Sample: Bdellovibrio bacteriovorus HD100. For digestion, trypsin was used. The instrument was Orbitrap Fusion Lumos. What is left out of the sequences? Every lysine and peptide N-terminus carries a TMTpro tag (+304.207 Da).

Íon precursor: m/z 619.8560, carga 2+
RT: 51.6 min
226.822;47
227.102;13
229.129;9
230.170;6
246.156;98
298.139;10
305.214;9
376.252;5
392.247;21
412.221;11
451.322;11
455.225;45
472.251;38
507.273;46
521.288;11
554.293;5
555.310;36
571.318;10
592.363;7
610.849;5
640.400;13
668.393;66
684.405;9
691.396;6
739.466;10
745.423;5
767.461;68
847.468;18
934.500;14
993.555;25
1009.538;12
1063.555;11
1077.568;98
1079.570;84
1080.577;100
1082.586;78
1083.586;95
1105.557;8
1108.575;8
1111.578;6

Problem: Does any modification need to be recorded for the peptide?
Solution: No, none to report.

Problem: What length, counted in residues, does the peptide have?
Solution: Number of residues: 8.

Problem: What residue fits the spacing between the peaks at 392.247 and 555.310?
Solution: Gap of 163.063 observed, consistent with residue mass 163.063 for tyrosine (Y).

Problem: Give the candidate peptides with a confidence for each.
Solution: SYIVPEAR
Assignment confidence: confident
Alternatives: nothing close

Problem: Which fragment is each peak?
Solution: 229.129 y2-NH3, 246.156 y2, 298.139 int PEA, 305.214 whole tag, 392.247 b1, 455.225 y4-NH3, 472.251 y4, 554.293 y5-NH3, 555.310 b2, 571.318 y5, 610.849 p-H2O 2+, 640.400 a3, 668.393 b3, 684.405 y6, 739.466 a4, 767.461 b4, 847.468 y7, 993.555 b6

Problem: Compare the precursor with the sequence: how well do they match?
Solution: theoretical_mz=619.8568; error=-1.4 ppm.

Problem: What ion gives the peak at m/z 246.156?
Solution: The identity of the m/z 246.156 peak is y2: the last 2 residues (AR), charge 1+.